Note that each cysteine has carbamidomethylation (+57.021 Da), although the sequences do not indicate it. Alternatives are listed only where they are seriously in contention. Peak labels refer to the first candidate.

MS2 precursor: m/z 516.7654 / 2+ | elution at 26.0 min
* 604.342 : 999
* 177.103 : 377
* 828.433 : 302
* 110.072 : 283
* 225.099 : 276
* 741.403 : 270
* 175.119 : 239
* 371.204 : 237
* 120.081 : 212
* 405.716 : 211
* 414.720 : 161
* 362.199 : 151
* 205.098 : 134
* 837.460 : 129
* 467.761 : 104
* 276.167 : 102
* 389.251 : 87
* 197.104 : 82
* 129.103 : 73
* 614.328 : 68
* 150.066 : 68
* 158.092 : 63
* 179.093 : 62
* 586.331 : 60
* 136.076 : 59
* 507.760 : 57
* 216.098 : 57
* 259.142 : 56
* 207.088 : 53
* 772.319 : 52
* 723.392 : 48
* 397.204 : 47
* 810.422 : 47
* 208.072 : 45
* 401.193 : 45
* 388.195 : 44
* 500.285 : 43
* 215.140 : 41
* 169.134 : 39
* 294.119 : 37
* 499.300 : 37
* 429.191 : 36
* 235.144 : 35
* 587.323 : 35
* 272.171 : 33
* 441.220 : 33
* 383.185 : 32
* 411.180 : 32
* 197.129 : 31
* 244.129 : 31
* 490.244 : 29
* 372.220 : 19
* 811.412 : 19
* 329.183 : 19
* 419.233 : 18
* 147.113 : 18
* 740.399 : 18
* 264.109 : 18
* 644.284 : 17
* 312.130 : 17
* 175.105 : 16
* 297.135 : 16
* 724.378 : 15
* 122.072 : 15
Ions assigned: 175.119 -> y1 +R, 276.167 -> y2 +T, 389.251 -> y3 +I, 604.342 -> y5 +SQ, 741.403 -> y6 +H, 371.204 -> y6²⁺, 828.433 -> y7 +S, 414.720 -> y7²⁺, 205.098 -> b2 +GF, 429.191 -> b4 +SH, 644.284 -> b6 +SQ, 158.092 -> y1-NH3, 259.142 -> y2-NH3, 499.300 -> y4-H2O, 500.285 -> y4-NH3, 586.331 -> y5-H2O, 723.392 -> y6-H2O, 724.378 -> y6-NH3, 362.199 -> y6-H2O²⁺, 810.422 -> y7-H2O, 811.412 -> y7-NH3, 405.716 -> y7-H2O²⁺, 411.180 -> b4-H2O, 177.103 -> a2, 401.193 -> a4, 507.760 -> precursor-H2O²⁺, 197.104 -> int. SH-CO, 197.129 -> int. IT-H2O, 207.088 -> int. SH-H2O, 215.140 -> int. IT, 216.098 -> int. SQ, 225.099 -> int. SH, 294.119 -> int. SHS-H2O, 312.130 -> int. SHS, 329.183 -> int. SQI, 110.072 -> imm H, 120.081 -> imm F
Assignment: GFSHSQITR - 99%
Modified residues: none
Precursor error: +1.4 ppm
Matched intensity: 81%
Bond coverage: 6 of 8
Observed mass: 1031.516 Da

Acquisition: Sample: Homo sapiens. Which fragmentation method? HCD.